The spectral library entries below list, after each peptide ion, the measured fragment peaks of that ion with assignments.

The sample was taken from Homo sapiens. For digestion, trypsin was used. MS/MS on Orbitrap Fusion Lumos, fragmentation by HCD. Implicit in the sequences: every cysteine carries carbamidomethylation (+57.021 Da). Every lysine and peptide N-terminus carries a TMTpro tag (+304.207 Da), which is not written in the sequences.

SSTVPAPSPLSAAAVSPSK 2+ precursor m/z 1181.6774
1) 178.400 [4]
2) 178.404 [34]
3) 178.410 [100]
4) 178.416 [5]
5) 230.170 [5]
6) 233.180 [2]
7) 305.214 [4] <tag ion>
8) 353.181 [2] <int. PAPS>
9) 392.246 [8] <b1>
10) 395.228 [3] <int. PSPL>
11) 451.320 [7] <y1>
12) 479.278 [5] <b2>
13) 511.286 [2] <int. PLSAAA>
14) 552.331 [4] <a3>
15) 562.315 [5] <b3-18>
16) 580.326 [32] <b3>
17) 617.394 [2] <y3-18>
18) 624.335 [3]
19) 635.368 [3]
20) 635.405 [44] <y3>
21) 651.399 [16] <a4>
22) 661.384 [12] <b4-18>
23) 678.390 [2]
24) 679.395 [71] <b4>
25) 695.371 [4]
26) 704.426 [2] <y4-18>
27) 721.386 [3]
28) 721.432 [2]
29) 722.437 [48] <y4>
30) 758.439 [3] <y13(2+)>
31) 776.444 [3] <b5>
32) 792.424 [3]
33) 794.441 [5]
34) 819.490 [6] <a6>
35) 821.506 [9] <y5>
36) 842.483 [4] <y15(2+)>
37) 846.475 [2]
38) 847.485 [29] <b6>
39) 863.462 [5]
40) 881.473 [2]
41) 892.541 [14] <y6>
42) 962.530 [6]
43) 963.580 [11] <y7>
44) 1031.569 [13] <b8>
45) 1034.616 [5] <y8>
46) 1049.561 [4]
47) 1121.648 [8] <y9>
48) 1149.586 [5]
49) 1172.674 [2] <precursor-18(2+)>
50) 1241.706 [3] <b10>
51) 1328.739 [3] <b11>
52) 1331.786 [14] <y11>
53) 1399.778 [2] <b12>
54) 1418.815 [2] <y12>
55) 1470.813 [5] <b13>
56) 1515.870 [21] <y13>
57) 1541.852 [7] <b14>
58) 1586.907 [3] <y14>
59) 1640.917 [7] <b15>
60) 1665.944 [2] <y15-18>
61) 1683.960 [32] <y15>
62) 1727.950 [4] <b16>
63) 1820.863 [2]
64) 1821.070 [4]
Posterior probability: 99%

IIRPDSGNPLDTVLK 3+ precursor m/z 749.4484
1) 110.071 [20]
2) 136.076 [12]
3) 156.077 [22]
4) 159.091 [17]
5) 178.405 [74]
6) 178.411 [100]
7) 183.149 [12]
8) 230.170 [21]
9) 244.092 [9]
10) 305.214 [10] <tag ion>
11) 323.225 [9]
12) 335.203 [11]
13) 418.298 [12] <b1>
14) 434.257 [8]
15) 450.285 [22] <b5(2+)>
16) 451.320 [70] <y1>
17) 515.770 [10]
18) 518.635 [8]
19) 534.357 [10]
20) 547.341 [10]
21) 564.404 [46] <y2>
22) 579.334 [20] <b8(2+)>
23) 585.677 [8]
24) 598.354 [9]
25) 627.860 [19] <b9(2+)>
26) 630.823 [9]
27) 663.473 [12] <y3>
28) 670.905 [12]
29) 684.402 [9] <b10(2+)>
30) 684.904 [12] <b10(2+) 13C>
31) 741.916 [38] <b11(2+)>
32) 742.417 [49] <b11(2+) 13C>
33) 743.780 [12] <precursor-17(3+)>
34) 752.426 [11]
35) 764.520 [27] <y4>
36) 783.434 [10] <b12-18(2+)>
37) 783.935 [18] <b12-18(2+) 13C>
38) 792.439 [20] <b12(2+)>
39) 792.941 [33] <b12(2+) 13C>
40) 818.457 [20]
41) 819.461 [24]
42) 833.469 [9]
43) 841.973 [11] <b13(2+)>
44) 842.477 [23] <b13(2+) 13C>
45) 868.504 [9]
46) 877.506 [10]
47) 878.009 [17]
48) 879.547 [19] <y5>
49) 899.016 [13]
50) 899.563 [10] <b5>
51) 951.543 [13]
52) 952.578 [16]
53) 1008.086 [9]
54) 1043.106 [25]
55) 1043.606 [50]
56) 1046.111 [49]
57) 1157.659 [18] <b8>
58) 1327.703 [9]
59) 1337.774 [15]
60) 1343.792 [12]
61) 1482.825 [10] <b11>
62) 1483.824 [14] <b11 13C>
63) 1797.029 [9]
64) 1822.023 [10]
Posterior probability: 99%

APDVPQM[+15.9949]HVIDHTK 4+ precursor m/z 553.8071
1) 110.071 [9] <Imm-H>
2) 115.087 [5]
3) 178.406 [64]
4) 178.412 [24]
5) 198.123 [3] <int. PQ-28>
6) 199.788 [2]
7) 213.087 [6] <int. PD>
8) 221.103 [2]
9) 226.118 [11] <int. PQ>
10) 230.170 [3]
11) 237.134 [3] <int. HV>
12) 305.214 [7] <tag ion>
13) 320.171 [2]
14) 338.236 [5]
15) 345.217 [4] <y3(2+)>
16) 373.154 [4] <int. PQM[+15.9949]>
17) 376.252 [37] <b1>
18) 402.730 [4] <y4(2+)>
19) 451.320 [19] <y1>
20) 465.246 [4] <int. HVID>
21) 476.597 [3]
22) 482.273 [5]
23) 487.943 [10]
24) 503.271 [3]
25) 503.606 [6]
26) 509.276 [14] <y10(3+)>
27) 509.305 [2]
28) 510.212 [3] <int. PQM[+15.9949]H>
29) 533.556 [4]
30) 545.284 [4]
31) 568.331 [2] <y7-18(2+)>
32) 577.336 [5] <y7(2+)>
33) 587.329 [2]
34) 588.332 [100] <b3>
35) 598.807 [3] <b8(2+)>
36) 609.280 [4] <int. PQM[+15.9949]HV>
37) 618.855 [7] <y8-64(2+)>
38) 650.853 [5] <y8(2+)>
39) 659.405 [6] <a4>
40) 665.370 [2]
41) 671.416 [3] <y3-18>
42) 674.371 [3]
43) 682.884 [5]
44) 687.400 [34] <b4>
45) 689.426 [8] <y3>
46) 705.880 [4] <y9-18(2+)>
47) 722.406 [3]
48) 730.399 [3]
49) 731.410 [11] <y10-64(2+)>
50) 731.912 [12] <y10-64(2+) 13C>
51) 754.907 [3]
52) 762.396 [3] <b11(2+)>
53) 763.408 [10] <y10(2+)>
54) 804.454 [8] <y4>
55) 837.391 [5]
56) 899.524 [3] <y5-18>
57) 917.537 [11] <y5>
58) 929.661 [2]
59) 1016.607 [3] <y6>
60) 1822.143 [2]
61) 1822.317 [3]
62) 1885.064 [2]
63) 1886.333 [5]
64) 1887.732 [2]
Posterior probability: 99%

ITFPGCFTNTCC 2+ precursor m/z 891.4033
1) 119.082 [5]
2) 120.081 [15] <Imm-F>
3) 172.108 [5]
4) 178.408 [68]
5) 179.049 [19] <y1>
6) 216.098 [13] <int. TN>
7) 224.103 [6]
8) 230.170 [5]
9) 262.086 [19] <int. TC>
10) 277.031 [4]
11) 287.117 [6]
12) 299.135 [4] <int. TNT-18>
13) 305.215 [7] <tag ion>
14) 315.112 [11] <int. PGC>
15) 317.146 [6] <int. TNT>
16) 321.069 [15] <y2-18>
17) 322.053 [11]
18) 331.107 [6]
19) 339.079 [54] <y2>
20) 359.102 [4]
21) 379.074 [5]
22) 390.304 [13] <a1>
23) 418.299 [45] <b1>
24) 419.262 [6]
25) 434.186 [4]
26) 440.127 [11] <y3>
27) 445.260 [4]
28) 462.181 [6] <int. FPGC>
29) 475.321 [5]
30) 501.336 [9] <b2-18>
31) 519.347 [45] <b2>
32) 536.159 [5] <y4-18>
33) 537.143 [7] <y4-17>
34) 545.218 [9]
35) 563.228 [5] <int. PGCFT>
36) 614.823 [4]
37) 622.389 [5]
38) 638.191 [4] <y5-17>
39) 638.420 [24] <a3>
40) 648.405 [26] <b3-18>
41) 666.415 [100] <b3>
42) 677.271 [8] <int. PGCFTN>
43) 752.413 [4]
44) 760.307 [5]
45) 820.489 [20] <b5>
46) 857.996 [11]
47) 858.498 [17]
48) 858.998 [32]
49) 889.510 [13]
50) 899.462 [5]
51) 952.525 [14] <a6>
52) 980.519 [35] <b6>
53) 1036.578 [5]
54) 1099.592 [9] <a7>
55) 1116.389 [6] <y9>
56) 1127.587 [17] <b7>
57) 1213.715 [4]
58) 1228.635 [15] <b8>
59) 1342.677 [11] <b9>
60) 1554.849 [5]
61) 1555.849 [9]
62) 1556.850 [11]
63) 1559.861 [9]
64) 1620.847 [4]
Posterior probability: 99%